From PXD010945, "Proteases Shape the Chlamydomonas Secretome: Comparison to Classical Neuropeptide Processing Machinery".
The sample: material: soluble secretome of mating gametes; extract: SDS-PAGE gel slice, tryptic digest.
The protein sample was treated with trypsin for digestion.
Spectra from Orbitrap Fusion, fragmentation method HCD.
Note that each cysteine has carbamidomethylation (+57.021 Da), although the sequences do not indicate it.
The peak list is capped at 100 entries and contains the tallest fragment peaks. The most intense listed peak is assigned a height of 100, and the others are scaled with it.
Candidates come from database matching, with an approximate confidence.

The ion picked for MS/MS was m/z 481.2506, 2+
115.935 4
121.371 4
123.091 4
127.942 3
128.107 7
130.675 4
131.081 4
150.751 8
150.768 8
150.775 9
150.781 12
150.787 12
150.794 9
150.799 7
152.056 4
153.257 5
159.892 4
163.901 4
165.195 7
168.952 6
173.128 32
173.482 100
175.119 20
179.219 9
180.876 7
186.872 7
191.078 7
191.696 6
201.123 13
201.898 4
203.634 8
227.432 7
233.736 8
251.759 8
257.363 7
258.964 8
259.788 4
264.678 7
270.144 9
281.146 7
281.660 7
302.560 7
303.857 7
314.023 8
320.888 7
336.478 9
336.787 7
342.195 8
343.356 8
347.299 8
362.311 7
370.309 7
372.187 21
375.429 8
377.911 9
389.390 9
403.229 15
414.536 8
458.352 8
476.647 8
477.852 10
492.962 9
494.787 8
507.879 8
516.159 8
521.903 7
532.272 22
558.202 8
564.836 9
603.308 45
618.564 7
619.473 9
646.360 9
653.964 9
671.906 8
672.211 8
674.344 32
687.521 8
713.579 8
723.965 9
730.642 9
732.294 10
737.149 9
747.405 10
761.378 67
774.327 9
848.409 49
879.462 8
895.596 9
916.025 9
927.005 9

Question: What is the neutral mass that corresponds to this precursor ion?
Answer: 960.487 Da, where the mass equals 2 times (m/z − 1.00728).

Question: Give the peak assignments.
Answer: [(175.12, "y1"), (403.23, "y3"), (532.27, "y4"), (603.31, "y5"), (674.34, "y6"), (761.38, "y7"), (848.41, "y8"), (201.12, "b2"), (372.19, "y7-H2O++"), (270.14, "b3-H2O"), (173.13, "a2")]

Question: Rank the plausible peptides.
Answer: LSSAAEVER
Chance of being right: 0.99